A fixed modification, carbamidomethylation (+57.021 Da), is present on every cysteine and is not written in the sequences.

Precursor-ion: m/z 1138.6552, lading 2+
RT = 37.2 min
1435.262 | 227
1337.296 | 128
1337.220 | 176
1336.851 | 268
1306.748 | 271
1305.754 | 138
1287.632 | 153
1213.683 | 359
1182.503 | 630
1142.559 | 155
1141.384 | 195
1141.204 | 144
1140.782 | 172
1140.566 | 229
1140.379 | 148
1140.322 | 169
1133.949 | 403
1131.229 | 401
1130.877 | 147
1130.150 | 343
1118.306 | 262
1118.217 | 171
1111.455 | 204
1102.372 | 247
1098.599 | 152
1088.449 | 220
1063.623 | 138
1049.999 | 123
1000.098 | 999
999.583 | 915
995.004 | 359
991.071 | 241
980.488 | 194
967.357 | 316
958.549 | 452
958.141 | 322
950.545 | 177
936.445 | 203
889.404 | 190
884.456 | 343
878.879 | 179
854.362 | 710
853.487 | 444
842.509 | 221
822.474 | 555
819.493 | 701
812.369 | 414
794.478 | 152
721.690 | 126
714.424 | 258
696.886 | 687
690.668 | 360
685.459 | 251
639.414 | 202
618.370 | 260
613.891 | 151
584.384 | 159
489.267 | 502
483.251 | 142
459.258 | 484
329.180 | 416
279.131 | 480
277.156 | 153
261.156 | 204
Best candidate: IFTPLLHQIELEKPKPIPY (prob. 99%)
Modified residues: none
Chemical formula: C111H174N24O27
Error: -1.0 ppm
Bond coverage: 10 of 18
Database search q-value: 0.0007
Protein: Glucose-6-phosphate 1-dehydrogenase (G6PD, P11413)
Species: Homo sapiens
Measured neutral mass: 2275.296 Da
Specificity: one end was not made by the enzyme
Labelled peaks: 261.16 b2, 279.13 y2, 459.26 b4, 489.27 y4, 714.42 y6, 822.47 b7, 842.51 y7, 950.55 b8, 991.07 b17-NH3++, 999.58 b17++, 1063.62 b9, 1130.15 precursor-NH3++, 1213.68 y10, 1305.75 b11

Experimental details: Sample species: Homo sapiens. Experimental condition: strain: HepaRG; material: differentiated HepaRG cells. Enzyme: trypsin. The data come from 6550 iFunnel Q-TOF LC/MS.